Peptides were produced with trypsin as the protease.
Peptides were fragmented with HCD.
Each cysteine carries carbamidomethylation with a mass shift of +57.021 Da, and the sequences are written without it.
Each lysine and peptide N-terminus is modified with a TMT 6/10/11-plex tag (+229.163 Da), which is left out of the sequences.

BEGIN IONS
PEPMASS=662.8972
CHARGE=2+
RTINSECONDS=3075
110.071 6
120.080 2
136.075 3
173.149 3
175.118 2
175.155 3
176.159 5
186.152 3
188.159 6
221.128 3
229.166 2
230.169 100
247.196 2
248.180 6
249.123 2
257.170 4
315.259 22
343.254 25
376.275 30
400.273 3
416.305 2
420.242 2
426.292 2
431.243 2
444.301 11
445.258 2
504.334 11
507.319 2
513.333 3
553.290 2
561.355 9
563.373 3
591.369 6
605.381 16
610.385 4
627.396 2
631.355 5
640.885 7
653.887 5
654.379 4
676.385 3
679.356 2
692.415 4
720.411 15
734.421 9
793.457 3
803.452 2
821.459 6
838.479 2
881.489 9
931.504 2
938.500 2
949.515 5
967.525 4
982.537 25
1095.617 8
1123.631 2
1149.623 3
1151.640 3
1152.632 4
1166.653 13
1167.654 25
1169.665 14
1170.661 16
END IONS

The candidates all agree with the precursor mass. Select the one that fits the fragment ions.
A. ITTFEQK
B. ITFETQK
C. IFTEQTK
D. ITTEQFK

B, sequence ITFETQK.

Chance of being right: 99%
Matched peaks: 120.08 (Imm-F), 221.13 (int. TF-CO), 230.17 (whole tag), 249.12 (int. TF), 315.26 (a1), 343.25 (b1), 376.28 (y1), 416.31 (a2), 426.29 (b2-H2O), 444.30 (b2), 504.33 (y2), 563.37 (a3), 591.37 (b3), 605.38 (y3), 653.89 (prec-H2O^2+), 654.38 (prec-NH3^2+), 692.42 (a4), 720.41 (b4), 734.42 (y4), 803.45 (b5-H2O), 821.46 (b5), 881.49 (y5), 931.50 (b6-H2O), 949.52 (b6), 982.54 (y6)